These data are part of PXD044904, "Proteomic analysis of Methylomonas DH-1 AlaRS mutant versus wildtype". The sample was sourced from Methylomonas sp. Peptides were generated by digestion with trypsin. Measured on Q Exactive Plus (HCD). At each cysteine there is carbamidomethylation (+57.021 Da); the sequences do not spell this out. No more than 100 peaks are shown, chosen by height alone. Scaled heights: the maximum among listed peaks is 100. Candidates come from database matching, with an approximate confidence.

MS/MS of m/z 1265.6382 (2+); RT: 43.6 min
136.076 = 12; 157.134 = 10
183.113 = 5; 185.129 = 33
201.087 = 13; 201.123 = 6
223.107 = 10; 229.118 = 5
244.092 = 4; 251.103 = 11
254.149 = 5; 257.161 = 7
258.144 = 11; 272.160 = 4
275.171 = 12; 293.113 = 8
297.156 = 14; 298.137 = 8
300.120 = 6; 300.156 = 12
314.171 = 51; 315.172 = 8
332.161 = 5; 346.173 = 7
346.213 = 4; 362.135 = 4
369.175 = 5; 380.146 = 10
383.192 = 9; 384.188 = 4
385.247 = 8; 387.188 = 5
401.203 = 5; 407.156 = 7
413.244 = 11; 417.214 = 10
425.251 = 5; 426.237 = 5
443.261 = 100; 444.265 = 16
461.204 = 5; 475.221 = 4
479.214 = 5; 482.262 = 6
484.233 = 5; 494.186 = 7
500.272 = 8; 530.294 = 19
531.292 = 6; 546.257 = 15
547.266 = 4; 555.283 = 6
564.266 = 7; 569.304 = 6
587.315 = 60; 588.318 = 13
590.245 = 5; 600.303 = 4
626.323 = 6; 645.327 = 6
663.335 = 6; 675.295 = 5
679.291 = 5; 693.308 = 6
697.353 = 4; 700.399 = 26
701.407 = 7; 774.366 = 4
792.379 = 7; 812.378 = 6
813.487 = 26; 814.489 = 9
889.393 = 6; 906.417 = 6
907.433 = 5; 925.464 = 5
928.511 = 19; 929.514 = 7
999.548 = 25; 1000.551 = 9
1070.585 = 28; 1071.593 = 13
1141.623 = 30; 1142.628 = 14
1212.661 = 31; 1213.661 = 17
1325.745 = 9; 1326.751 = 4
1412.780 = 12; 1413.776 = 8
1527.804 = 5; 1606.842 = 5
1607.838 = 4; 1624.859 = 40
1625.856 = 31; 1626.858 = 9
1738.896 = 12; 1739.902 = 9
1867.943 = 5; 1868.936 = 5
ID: LAEVSYENPDSLAAAADLLGSPAQK (99%)
Theoretical neutral mass: 2529.2599 Da
Precursor error: +0.8 ppm
Explained intensity: 88%
Bonds covered: 21 of 24
Neutral mass: 2529.262 Da
Order taken from the database: L1-A2, P22-A23, Q24-K25
Fragment matches: 136.076: imm(Y), 157.134: a2, 183.113: int(SL-H2O), 185.129: b2, 201.087: int(AE), 201.123: int(SL), 223.107: int(SY-CO), 229.118: int(EV), 244.092: int(EN), 251.103: int(SY), 254.149: int(SLA-H2O), 257.161: y2-H2O, 258.144: y2-NH3, 272.160: int(SLA), 275.171: y2, 293.113: int(YE), 297.156: int(PAQ), 300.120: int(PDS), 300.156: int(AEV), 314.171: b3, 315.172: b3+i, 362.135: int(SYE-H2O), 380.146: int(SYE), 384.188: int(SPAQ), 385.247: a4, 387.188: int(AEVS), 407.156: int(YEN), 413.244: b4, 425.251: y4-H2O, 426.237: y4-NH3, 443.261: y4, 444.265: y4+i, 479.214: int(EVSY), 482.262: b5-H2O, 494.186: int(SYEN), 500.272: b5, 530.294: y5, 531.292: y5+i, 569.304: y6-H2O, 587.315: y6, 588.318: y6+i, 645.327: b6-H2O, 663.335: b6, 700.399: y7, 701.407: y7+i, 774.366: b7-H2O, 792.379: b7, 813.487: y8, 814.489: y8+i, 889.393: b8-NH3, 906.417: b8, 925.464: y19-H2O^2, 928.511: y9, 929.514: y9+i, 999.548: y10, 1000.551: y10+i, 1070.585: y11, 1071.593: y11+i, 1141.623: y12, 1142.628: y12+i, 1212.661: y13, 1213.661: y13+i, 1325.745: y14, 1326.751: y14+i, 1412.780: y15, 1413.776: y15+i, 1527.804: y16, 1606.842: y17-H2O, 1607.838: y17-H2O+i, 1624.859: y17, 1625.856: y17+i, 1626.858: y17+2i, 1738.896: y18, 1739.902: y18+i, 1867.943: y19, 1868.936: y19+i